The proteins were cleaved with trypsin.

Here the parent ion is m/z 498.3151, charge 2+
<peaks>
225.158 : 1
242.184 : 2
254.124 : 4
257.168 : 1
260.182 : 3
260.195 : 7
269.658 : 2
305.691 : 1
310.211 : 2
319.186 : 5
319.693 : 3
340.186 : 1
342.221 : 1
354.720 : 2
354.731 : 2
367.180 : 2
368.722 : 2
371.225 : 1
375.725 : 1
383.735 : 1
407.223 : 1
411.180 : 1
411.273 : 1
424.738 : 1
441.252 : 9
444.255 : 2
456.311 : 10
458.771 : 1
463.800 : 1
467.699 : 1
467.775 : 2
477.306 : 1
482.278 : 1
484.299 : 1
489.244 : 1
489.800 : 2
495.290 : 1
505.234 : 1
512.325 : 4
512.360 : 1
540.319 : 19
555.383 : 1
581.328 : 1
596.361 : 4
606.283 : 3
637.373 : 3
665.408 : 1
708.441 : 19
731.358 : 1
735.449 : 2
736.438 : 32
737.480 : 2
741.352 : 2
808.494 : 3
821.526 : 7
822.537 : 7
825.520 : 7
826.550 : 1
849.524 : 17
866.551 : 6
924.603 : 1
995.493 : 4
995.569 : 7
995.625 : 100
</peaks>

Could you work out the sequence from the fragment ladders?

The precursor, m/z 498.3151 with charge state 2+, has neutral mass 994.616 Da.

From the C-terminus, the y series, with water plus one proton (19.018) as its origin:
y2 260.195: +241.177 = a gap that may be K + L/I (this step gives no order)
y4 456.311: +196.116 = a gap that may be P + V (this step gives no order)
y5 555.383: +99.072 = V
y7 825.520: +270.137 = a gap that may be N + R (this step gives no order)
y8 924.603: +99.083 = V
From: last y ion; to: whole peptide (MH+); difference: 71.02 = A

b ladder, starting at 1.007 for a proton, read from the N-terminus:
b? 441.252: +440.245 = a gap, not read here
b? 540.319: +99.067 = V
b? 637.373: +97.054 = P
b? 736.438: +99.065 = V
b? 849.524: +113.086 = L/I
What is left from the last b ion to MH+ less water: 128.09 = K

The steps fix AV[270.137 Da]VPVLK, where a mass stands for residues that they leave open. L is written for L/I.

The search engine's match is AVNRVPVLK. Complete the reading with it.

NR weighs 270.144, for the gap of 270.137.
The whole peptide comes to 994.629 Da, against 994.616 measured.

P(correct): 0.99
Identified fragments:
y2-H2O+: 242.184
y2+: 260.195
PVL internal: 310.211
b6++: 319.186
b7++: 368.722
b4+: 441.252
y4+: 456.311
parent-NH3++: 489.800
a5+: 512.325
b5+: 540.319
y5+: 555.383
b6+: 637.373
a7+: 708.441
b7+: 736.438
y7-NH3+: 808.494
a8+: 821.526
a8+ iso1: 822.537
y7+: 825.520
b8+: 849.524
y8+: 924.603
parent+: 995.625